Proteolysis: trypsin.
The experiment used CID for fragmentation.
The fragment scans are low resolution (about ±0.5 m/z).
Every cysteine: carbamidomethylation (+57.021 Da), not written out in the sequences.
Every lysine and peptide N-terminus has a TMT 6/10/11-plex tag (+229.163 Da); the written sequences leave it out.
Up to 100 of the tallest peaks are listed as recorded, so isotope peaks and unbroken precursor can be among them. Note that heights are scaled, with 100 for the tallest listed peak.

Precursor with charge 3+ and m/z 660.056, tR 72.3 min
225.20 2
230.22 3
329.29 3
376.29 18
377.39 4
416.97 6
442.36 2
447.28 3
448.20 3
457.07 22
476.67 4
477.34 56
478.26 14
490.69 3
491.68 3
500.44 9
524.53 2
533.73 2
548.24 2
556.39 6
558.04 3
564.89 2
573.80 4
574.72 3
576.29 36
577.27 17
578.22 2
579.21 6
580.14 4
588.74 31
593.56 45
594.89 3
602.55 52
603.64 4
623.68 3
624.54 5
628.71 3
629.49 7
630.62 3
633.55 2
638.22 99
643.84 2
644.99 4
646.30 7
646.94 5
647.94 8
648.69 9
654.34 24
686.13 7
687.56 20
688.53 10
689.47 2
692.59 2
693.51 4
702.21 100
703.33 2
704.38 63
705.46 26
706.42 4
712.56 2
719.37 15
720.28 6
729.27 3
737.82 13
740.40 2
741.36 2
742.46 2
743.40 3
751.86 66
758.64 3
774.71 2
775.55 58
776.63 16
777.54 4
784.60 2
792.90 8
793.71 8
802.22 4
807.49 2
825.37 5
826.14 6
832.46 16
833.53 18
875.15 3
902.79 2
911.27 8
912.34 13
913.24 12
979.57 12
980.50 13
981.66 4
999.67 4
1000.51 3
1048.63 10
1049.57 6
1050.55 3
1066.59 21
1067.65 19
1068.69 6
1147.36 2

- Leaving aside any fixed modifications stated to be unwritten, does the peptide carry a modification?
  Modifications to report: none.

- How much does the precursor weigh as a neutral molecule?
  1977.146 Da, from (m/z − 1.00728) × 3.

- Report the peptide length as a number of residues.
  The peptide has 13 residues.

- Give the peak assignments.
  376.29 y1 +K
477.34 y2 +T
576.29 y3 +V
704.38 y4 +Q
775.55 y5 +A
457.07 y6(2+) +H
999.67 y7 +S
500.44 y7(2+)
573.80 y8(2+) +F
825.37 y12(2+)
329.29 b1 +V
442.36 b2 +L
556.39 b3 +N
719.37 b4 +Y
832.46 b5 +I
979.57 b6 +F
1066.59 b7 +S
602.55 b8(2+) +H
638.22 b9(2+) +A
702.21 b10(2+) +Q
751.86 b11(2+) +V
1048.63 b7-18
593.56 b8-18(2+)
792.90 b12-18(2+)
654.34 precursor-18(3+)
377.39 y1 iso1
478.26 y2 iso1
577.27 y3 iso1
705.46 y4 iso1
720.28 b4 iso1
776.63 y5 iso1
1000.51 y7 iso1

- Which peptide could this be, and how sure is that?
  #1 VLNYIFSHAQVTK (almost certain, 99%)